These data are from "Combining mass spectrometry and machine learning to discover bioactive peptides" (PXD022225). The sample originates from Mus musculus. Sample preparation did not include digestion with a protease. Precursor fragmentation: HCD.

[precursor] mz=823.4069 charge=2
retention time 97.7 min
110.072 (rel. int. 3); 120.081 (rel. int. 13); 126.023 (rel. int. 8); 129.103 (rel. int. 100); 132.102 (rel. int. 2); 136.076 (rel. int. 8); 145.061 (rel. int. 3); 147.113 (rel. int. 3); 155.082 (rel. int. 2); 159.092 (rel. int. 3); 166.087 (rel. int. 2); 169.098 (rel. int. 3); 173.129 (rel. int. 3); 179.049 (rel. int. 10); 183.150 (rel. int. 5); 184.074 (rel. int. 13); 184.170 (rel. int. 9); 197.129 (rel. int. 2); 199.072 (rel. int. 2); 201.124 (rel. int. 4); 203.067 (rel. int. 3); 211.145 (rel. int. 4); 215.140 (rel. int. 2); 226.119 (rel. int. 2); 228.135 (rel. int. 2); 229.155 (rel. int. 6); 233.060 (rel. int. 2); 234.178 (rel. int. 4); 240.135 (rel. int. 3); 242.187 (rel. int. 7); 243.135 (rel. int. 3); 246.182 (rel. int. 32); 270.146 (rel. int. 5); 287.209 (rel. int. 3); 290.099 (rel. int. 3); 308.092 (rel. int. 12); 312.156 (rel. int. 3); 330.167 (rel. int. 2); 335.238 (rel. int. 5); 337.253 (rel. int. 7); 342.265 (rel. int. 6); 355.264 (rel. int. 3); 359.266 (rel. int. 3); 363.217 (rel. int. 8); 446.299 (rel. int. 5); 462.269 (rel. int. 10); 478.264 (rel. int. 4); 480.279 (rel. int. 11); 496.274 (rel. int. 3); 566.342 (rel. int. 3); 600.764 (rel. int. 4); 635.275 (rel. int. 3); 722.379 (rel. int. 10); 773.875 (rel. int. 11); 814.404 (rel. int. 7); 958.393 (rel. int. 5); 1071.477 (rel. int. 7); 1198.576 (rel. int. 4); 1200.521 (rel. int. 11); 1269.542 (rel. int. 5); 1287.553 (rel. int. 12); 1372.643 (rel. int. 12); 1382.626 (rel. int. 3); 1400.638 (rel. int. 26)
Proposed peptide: SDSYDRSFLESLKV
Confidence: 99%
Modified residues: none; Formula: C72H112N18O26; Calculated monoisotopic mass: 1644.7995 Da; Matched intensity: 37%; Cleavages seen: 7 of 13; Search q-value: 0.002; Order not shown by the fragments: S1-D2, Y4-F8, K13-V14
Peak annotations: immonium F = 120.081; immonium Y = 136.076; b2 = 203.067; y2-NH3 = 229.155; y2 = 246.182; b3 = 290.099; int LES-H2O = 312.156; int LES = 330.167; y3 = 359.266; y4 = 446.299; b10 2+ = 600.764; b11-H2O 2+ = 635.275; y12 2+ = 722.379; precursor-H2O 2+ = 814.404; b8 = 958.393; b9 = 1071.477; b10 = 1200.521; b11-H2O = 1269.542; b11 = 1287.553; a12 = 1372.643; b12-H2O = 1382.626; b12 = 1400.638